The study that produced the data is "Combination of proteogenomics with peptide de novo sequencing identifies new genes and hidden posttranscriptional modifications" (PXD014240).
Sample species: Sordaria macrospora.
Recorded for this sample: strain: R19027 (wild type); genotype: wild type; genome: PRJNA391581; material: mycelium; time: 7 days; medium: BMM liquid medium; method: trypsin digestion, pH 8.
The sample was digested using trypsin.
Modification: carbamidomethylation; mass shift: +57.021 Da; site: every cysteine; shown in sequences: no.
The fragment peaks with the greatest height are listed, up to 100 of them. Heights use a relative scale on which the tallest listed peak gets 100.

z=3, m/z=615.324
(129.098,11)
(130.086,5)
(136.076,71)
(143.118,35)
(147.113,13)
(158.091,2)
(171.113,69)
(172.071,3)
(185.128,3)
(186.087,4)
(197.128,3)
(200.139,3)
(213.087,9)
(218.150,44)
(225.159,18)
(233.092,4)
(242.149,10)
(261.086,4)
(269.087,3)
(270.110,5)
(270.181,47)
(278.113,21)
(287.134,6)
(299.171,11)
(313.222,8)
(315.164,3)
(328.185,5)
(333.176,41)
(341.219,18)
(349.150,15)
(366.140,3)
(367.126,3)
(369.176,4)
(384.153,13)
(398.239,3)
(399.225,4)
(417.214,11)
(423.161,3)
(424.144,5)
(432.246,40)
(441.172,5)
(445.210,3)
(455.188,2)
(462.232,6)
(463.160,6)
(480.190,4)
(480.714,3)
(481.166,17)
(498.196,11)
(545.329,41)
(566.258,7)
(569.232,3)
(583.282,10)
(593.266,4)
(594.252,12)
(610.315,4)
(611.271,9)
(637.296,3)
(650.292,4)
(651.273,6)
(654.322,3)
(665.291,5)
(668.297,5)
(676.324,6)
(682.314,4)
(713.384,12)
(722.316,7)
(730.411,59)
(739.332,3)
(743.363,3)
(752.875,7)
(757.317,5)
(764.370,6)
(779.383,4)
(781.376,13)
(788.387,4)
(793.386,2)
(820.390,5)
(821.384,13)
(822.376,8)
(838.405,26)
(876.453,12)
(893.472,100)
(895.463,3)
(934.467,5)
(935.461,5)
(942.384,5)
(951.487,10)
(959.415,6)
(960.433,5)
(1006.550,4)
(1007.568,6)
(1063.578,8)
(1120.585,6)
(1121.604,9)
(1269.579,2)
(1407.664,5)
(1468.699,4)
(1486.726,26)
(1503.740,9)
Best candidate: VAVAPDGNGGIYNALVDAK
Match confidence: confident, 99%
Modifications: none
Theoretical neutral mass: 1842.9476 Da
Matched intensity: 75%
Source protein: UDP-N-acetylglucosamine diphosphorylase (SMACR_12608, A0A8S9A7S6)
Species: Sordaria macrospora
Neutral mass: 1842.950 Da
Peak labels: 130.086 is y1-NH3; 136.076 is Y immonium; 143.118 is a2; 147.113 is y1; 158.091 is NA-CO internal; 171.113 is b2; 172.071 is GN internal; 185.128 is AL internal; 186.087 is NA internal; 200.139 is y2-H2O; 213.087 is PD internal; 218.150 is y2; 242.149 is AVA internal; 270.110 is PDG internal; 270.181 is b3; 278.113 is YN internal; 299.171 is NAL internal; 313.222 is a4; 315.164 is y3-H2O; 328.185 is LVD internal; 333.176 is y3; 341.219 is b4; 349.150 is YNA internal; 384.153 is PDGN internal; 398.239 is NALV internal; 399.225 is ALVD internal; 432.246 is y4; 441.172 is PDGNG internal; 462.232 is IYNA internal; 498.196 is PDGNGG internal; 545.329 is y5; 610.315 is b7; 713.384 is y7-NH3; 730.411 is y7; 743.363 is y15-H2O++; 779.383 is y16-NH3++; 781.376 is b9; 820.390 is b10-H2O; 821.384 is b10-NH3; 838.405 is b10; 876.453 is y8-NH3; 893.472 is y8; 934.467 is b11-NH3; 951.487 is b11; 1006.550 is y9; 1063.578 is y10; 1486.726 is y15-NH3; 1503.740 is y15